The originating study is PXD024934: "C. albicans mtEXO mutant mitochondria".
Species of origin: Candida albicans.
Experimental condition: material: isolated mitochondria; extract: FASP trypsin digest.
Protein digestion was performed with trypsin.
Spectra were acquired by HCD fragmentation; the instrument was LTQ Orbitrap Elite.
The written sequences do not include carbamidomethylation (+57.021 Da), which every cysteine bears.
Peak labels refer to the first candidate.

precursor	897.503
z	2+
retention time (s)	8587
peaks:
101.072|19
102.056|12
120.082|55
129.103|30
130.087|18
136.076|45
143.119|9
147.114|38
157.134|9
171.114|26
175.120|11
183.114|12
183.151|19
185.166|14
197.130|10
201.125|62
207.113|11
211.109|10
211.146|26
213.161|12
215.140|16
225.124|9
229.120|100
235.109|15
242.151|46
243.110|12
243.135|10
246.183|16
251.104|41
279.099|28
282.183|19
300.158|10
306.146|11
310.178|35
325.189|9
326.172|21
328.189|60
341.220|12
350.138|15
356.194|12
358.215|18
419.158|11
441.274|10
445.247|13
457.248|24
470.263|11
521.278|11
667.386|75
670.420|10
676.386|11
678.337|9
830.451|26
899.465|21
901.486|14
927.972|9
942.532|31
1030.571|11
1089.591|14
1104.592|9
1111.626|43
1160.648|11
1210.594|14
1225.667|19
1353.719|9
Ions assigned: 229.120 (b2+) | 667.386 (y5+) | 201.125 (a2+) | 328.189 (b3+) | 120.082 (imm(F)) | 242.151 (internal-LQ) | 136.076 (imm(Y)) | 1111.626 (y9+) | 147.114 (y1+) | 310.178 (y2+) | 129.103 (y1-H2O+) | 830.451 (y6+) | 211.146 (internal-PL) | 457.248 (y3+) | 282.183 (internal-PLA) | 183.151 (internal-PL-CO) | 101.072 (imm(Q)) | 1225.667 (y10+) | 130.087 (y1-NH3+) | 358.215 (internal-PIF) | 235.109 (internal-AY) | 901.486 (y7+) | 185.166 (internal-VL-CO) | 445.247 (internal-PLAY) | 213.161 (internal-VL) | 243.110 (internal-QN) | 102.056 (a1+) | 356.194 (internal-LQN) | 341.220 (internal-VLQ) | 521.278 (internal-YPIF) | 207.113 (internal-AY-CO) | 211.109 (b2-H2O+) | 441.274 (b4+) | 1353.719 (y11+) | 325.189 (internal-NPL)
Sequence: EVVLQNPLAYPIFYK [0.99]
Molecular formula: C88H132N18O22; Bond coverage: 11 of 14; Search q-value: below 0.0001